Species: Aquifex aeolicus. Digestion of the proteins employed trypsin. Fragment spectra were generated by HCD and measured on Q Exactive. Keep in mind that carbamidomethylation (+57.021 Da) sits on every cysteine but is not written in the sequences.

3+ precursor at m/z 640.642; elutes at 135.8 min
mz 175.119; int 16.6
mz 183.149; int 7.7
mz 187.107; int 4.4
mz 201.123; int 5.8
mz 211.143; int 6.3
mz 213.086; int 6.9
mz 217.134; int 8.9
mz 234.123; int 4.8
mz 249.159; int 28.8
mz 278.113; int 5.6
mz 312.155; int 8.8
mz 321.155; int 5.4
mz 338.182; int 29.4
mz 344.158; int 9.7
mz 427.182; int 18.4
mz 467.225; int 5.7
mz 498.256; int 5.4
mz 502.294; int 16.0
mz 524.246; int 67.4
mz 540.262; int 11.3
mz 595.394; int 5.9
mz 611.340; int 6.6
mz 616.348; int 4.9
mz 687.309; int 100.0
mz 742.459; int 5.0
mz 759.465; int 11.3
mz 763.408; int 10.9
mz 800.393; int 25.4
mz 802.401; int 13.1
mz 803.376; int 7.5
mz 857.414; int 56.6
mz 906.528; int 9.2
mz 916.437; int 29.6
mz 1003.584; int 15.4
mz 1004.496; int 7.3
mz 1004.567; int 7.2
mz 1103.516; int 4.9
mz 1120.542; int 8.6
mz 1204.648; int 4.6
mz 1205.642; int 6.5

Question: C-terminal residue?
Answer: Arginine (R)

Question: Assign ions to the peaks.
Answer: y1 = 175.119, a2 = 183.149, b2 = 211.143, internal PD = 213.086, internal YN = 278.113, internal PDV = 312.155, y2-17 = 321.155, y2 = 338.182, y5^2+ = 344.158, internal PDVD = 427.182, y3 = 467.225, y4 = 524.246, b5 = 540.262, y5 = 687.309, y6 = 800.393, b7 = 802.401, y7 = 857.414, b8 = 916.437

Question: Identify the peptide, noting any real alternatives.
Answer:
#1 IPDVDVYNFGLYGEYR	near certain, 99%

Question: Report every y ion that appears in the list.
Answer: y1, y2, y3, y4, y5, y6 and y7.